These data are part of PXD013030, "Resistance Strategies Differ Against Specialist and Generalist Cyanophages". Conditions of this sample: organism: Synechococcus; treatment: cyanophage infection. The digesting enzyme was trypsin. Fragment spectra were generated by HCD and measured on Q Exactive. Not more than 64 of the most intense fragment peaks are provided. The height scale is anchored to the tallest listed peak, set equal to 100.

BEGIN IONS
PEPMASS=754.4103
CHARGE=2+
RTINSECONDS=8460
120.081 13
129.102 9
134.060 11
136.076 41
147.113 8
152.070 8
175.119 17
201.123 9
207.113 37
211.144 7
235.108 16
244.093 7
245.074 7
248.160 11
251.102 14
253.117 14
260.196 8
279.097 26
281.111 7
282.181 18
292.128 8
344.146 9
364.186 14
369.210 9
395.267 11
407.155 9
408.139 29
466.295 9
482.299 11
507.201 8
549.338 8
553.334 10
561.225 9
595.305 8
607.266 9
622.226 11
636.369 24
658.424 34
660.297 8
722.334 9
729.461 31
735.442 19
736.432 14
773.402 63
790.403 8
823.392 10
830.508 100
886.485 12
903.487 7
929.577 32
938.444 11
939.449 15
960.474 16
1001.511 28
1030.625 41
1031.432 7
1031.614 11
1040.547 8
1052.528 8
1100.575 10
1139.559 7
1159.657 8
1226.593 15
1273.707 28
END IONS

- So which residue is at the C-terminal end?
  R = arginine.

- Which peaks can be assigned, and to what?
  - 136.076: immonium Y
- 175.119: y1
- 207.113: a2
- 235.108: b2
- 244.093: int GGE
- 292.128: b3
- 407.155: int YGGE
- 561.225: b6-H2O
- 658.424: y6
- 660.297: b7-H2O
- 729.461: y7
- 830.508: y8
- 929.577: y9
- 1030.625: y10
- 1159.657: y11
- 1273.707: y13

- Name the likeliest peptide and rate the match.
  - AYGGETVTAGSILIR [very strong, 99%]

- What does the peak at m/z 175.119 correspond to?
  m/z 175.119 is y1: the last residue (R), charge 1+.

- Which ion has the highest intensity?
  Assignment for m/z 830.508: y8, i.e. the last 8 residues (TAGSILIR), charge 1+.